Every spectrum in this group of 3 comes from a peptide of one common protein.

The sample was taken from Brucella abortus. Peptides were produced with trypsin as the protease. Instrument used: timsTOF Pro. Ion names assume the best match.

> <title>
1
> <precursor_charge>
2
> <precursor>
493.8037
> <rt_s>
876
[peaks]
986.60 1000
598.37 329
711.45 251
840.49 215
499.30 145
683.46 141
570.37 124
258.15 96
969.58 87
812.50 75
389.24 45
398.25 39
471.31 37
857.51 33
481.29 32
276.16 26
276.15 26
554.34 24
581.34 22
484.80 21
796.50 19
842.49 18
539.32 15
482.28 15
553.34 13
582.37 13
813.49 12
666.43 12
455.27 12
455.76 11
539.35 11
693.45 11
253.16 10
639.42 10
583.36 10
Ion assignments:
mz,ion
276.15,y2
389.24,y3
398.25,b3
499.30,b4
598.37,b5
711.45,b6
840.49,b7
258.15,y2-H2O
812.50,y7-H2O
813.49,y7-NH3
253.16,b2-NH3
481.29,b4-H2O
482.28,b4-NH3
581.34,b5-NH3
693.45,b6-H2O
471.31,a4
570.37,a5
683.46,a6
484.80,p-H2O++
986.60,p
Top candidate: RLQTVIEK
How sure: very strong, 99%

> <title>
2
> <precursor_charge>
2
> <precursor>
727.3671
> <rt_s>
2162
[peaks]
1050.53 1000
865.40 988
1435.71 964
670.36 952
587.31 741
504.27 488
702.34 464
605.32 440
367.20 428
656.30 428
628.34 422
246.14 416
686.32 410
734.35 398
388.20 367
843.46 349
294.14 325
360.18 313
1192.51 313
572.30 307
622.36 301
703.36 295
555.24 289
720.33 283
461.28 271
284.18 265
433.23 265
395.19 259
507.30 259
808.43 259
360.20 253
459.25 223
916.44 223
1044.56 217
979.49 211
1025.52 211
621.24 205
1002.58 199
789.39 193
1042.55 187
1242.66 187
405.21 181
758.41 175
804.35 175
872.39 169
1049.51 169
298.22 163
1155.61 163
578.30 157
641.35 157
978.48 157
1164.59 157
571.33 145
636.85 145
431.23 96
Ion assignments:
mz,ion
504.27,y4
605.32,y5
734.35,y6
865.40,y7
978.48,y8
1049.51,y9
405.21,b3
587.31,y5-H2O
571.33,b5-H2O
572.30,b5-NH3
703.36,b6-NH3
461.28,internal-YIAL
Top candidate: QYIALMETEEVK
How sure: very strong, 99%

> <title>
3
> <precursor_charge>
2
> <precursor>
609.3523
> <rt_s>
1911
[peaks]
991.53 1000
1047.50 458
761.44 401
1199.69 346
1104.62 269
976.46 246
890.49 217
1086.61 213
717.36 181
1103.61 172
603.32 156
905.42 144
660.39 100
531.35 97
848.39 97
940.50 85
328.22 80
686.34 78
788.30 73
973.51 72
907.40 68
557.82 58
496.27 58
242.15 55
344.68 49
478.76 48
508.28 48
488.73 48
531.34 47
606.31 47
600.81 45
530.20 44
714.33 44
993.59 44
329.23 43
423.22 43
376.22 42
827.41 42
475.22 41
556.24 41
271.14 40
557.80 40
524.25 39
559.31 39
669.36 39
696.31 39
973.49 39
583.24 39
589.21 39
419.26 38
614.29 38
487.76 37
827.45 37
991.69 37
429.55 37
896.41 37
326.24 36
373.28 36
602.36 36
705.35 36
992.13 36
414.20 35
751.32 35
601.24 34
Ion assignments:
mz,ion
373.28,y3
531.35,y5
660.39,y6
761.44,y7
890.49,y8
991.53,y9
496.27,y9++
1104.62,y10
328.22,b3
973.51,y9-H2O
487.76,y9-NH3++
1086.61,y10-H2O
827.41,b8-H2O
940.50,b9-H2O
Top candidate: ILTETEASLIK
How sure: very strong, 99%

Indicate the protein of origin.
ATP-dependent protease ATPase subunit HslU (hslU, Q57AH9).

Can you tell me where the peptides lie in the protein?
ILTETEASLIK (334-344), QYIALMETEEVK (345-356), RLQTVIEK (385-392).

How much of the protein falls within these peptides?
7%, that is 31 of 434 residues.